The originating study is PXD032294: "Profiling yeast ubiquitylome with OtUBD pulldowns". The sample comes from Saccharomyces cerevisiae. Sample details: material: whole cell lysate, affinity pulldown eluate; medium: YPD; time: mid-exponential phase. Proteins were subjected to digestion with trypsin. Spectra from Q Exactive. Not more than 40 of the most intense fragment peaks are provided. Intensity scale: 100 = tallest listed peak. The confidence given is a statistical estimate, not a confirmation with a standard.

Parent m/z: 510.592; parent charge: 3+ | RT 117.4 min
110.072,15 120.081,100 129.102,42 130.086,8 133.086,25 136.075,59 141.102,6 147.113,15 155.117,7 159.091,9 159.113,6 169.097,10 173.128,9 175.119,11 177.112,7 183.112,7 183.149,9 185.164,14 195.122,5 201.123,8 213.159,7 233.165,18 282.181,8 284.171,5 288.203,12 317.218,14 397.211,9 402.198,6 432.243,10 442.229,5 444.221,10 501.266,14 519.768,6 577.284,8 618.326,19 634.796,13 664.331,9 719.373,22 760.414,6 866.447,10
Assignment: SKADVYFTWDGIK (99%)
Mods: none
Chemical formula: C72H104N16O21
Explained intensity: 59%
Backbone bonds with an ion: 8 of 12
Protein match: Chitin synthase 3 (CHS3, P29465)
Order not fixed by the main ion series: S1-D4, G11-I12
Assignments: 120.081 = immonium F, 129.102 = y1-H2O, 130.086 = y1-NH3, 136.075 = immonium Y, 147.113 = y1, 159.091 = immonium W, 159.113 = y3(2+), 317.218 = y3, 402.198 = b4, 432.243 = y4, 501.266 = b5, 618.326 = y5, 664.331 = b6, 719.373 = y6, 866.447 = y7